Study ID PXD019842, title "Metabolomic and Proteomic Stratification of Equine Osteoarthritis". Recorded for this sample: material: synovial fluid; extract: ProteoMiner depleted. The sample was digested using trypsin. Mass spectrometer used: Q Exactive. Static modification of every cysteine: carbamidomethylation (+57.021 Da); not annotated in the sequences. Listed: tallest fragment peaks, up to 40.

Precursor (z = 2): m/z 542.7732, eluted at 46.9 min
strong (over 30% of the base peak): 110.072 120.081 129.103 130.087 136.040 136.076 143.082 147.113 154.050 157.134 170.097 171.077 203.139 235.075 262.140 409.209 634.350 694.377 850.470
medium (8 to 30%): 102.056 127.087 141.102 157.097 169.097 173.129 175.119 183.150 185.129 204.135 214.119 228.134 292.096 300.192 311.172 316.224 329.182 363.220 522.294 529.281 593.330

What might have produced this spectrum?
SM(ox)GVTALFDK, probability 99%

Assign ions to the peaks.
y1-H2O: 129.103
imm F: 120.081
y1: 147.113
b2-CH4SO: 171.077
y2: 262.140
y1-NH3: 130.087
b2: 235.075
y8: 850.470
y3: 409.209
y6: 694.377
b3: 292.096
internal-GVTA: 329.182
y5: 593.330
y4: 522.294

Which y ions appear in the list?
y1, y2, y3, y4, y5, y6 and y8.

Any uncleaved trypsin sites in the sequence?
It has none.

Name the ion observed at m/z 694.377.
m/z 694.377, ion y6, the last 6 residues (TALFDK), charge 1+.

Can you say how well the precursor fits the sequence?
With a calculated m/z of 542.7708, the error comes to +4.4 ppm.